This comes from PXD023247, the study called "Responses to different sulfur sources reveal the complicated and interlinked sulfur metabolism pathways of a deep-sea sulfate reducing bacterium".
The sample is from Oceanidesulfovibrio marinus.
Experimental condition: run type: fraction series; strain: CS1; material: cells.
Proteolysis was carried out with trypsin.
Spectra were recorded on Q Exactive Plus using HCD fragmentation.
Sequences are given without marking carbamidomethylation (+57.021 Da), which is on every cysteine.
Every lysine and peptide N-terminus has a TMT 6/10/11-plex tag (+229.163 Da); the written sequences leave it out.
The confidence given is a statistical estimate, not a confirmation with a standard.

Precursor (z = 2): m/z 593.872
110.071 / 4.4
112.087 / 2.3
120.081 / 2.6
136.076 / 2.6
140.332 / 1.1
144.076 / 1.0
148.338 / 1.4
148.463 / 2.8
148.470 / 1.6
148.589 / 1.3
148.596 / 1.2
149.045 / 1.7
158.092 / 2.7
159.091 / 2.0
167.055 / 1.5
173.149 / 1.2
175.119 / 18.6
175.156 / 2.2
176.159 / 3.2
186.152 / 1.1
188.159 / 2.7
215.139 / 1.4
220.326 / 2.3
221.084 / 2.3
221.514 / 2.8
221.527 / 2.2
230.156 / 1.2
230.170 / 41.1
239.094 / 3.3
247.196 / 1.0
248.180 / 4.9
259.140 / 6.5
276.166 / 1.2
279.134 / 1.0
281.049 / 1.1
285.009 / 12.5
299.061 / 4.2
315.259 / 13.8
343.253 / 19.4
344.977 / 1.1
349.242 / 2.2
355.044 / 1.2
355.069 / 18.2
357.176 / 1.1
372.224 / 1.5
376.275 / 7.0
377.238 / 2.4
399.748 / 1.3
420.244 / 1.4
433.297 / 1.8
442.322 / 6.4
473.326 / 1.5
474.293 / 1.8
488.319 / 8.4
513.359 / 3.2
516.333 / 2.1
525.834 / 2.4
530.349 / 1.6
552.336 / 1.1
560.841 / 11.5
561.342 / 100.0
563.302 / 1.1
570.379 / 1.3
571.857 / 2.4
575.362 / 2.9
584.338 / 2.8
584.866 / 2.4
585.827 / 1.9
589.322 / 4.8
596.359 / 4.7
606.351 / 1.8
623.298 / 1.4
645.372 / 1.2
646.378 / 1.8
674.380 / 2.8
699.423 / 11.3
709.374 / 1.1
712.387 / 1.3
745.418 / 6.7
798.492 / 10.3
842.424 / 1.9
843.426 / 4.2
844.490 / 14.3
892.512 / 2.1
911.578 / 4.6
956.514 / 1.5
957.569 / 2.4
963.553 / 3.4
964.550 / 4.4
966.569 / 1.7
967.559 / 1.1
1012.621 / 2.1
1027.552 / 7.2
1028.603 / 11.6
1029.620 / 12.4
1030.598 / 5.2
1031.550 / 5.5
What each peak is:
- immonium R-NH3, 112.087
- y1-NH3, 158.092
- y1, 175.119
- tag ion, 230.170
- y2-NH3, 259.140
- y2, 276.166
- a1, 315.259
- b1, 343.253
- internal VAGE, 357.176
- y3-NH3, 372.224
- b2, 442.322
- y4, 488.319
- b3, 513.359
- b4, 570.379
- prec-H2O++, 584.866
- y6, 674.380
- b5, 699.423
- y7, 745.418
- b6, 798.492
- y8, 844.490
- b7, 911.578
- b8, 1012.621
Putative IDs:
* IVAGEVITR (99%)
Mods: only the fixed ones | Monoisotopic mass: 1185.7284 Da | Matched intensity: 36% | Stretches of unproven order: none